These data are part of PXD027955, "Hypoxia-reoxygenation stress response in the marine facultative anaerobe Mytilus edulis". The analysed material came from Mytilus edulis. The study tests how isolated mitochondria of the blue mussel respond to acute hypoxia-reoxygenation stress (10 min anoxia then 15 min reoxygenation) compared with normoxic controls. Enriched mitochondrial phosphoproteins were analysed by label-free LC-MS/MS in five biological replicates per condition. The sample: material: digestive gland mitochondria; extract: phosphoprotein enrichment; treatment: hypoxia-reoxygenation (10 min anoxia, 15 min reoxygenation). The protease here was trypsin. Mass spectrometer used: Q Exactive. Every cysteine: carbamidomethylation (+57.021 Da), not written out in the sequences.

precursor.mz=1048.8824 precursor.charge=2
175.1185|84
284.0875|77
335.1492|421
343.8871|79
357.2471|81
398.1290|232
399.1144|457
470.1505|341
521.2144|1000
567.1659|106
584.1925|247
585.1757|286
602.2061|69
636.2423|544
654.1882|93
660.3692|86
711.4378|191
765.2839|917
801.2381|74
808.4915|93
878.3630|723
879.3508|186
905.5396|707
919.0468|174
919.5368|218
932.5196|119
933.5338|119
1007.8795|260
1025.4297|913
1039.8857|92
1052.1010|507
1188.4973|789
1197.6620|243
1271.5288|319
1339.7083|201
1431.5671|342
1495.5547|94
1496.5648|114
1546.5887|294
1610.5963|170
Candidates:
1. QGDDADCM(+15.99)YFIEDGECR (prob. 99%)
Modified residues: oxidation on M8
Elemental formula: C83H121N23O35S3
Precursor mass error: -2.6 ppm
Protein: cAMP-dependent protein kinase type II regulatory subunit (MEDL_45752, A0A8S3THE1)
Precursor neutral mass: 2095.750 Da
Stretches of unproven order: Q1-A5, C7-M8, G14-E15
Assignments: y4 = 521.2144; y6 = 765.2839; y8 = 1025.4297; y9 = 1188.4973; y7 = 878.3630; y5 = 636.2423; b4-17 = 399.1144; y2 = 335.1492; y11-64 = 1431.5671; b5-17 = 470.1505; y10-64 = 1271.5288; y12-64 = 1546.5887; b6-17 = 585.1757; b6-18 = 584.1925; b4-18 = 398.1290; y12 = 1610.5963; y11 isotope = 1496.5648; y11 = 1495.5547; precursor-18(2+) = 1039.8857; y1 = 175.1185; b3-17 = 284.0875; b6 = 602.2061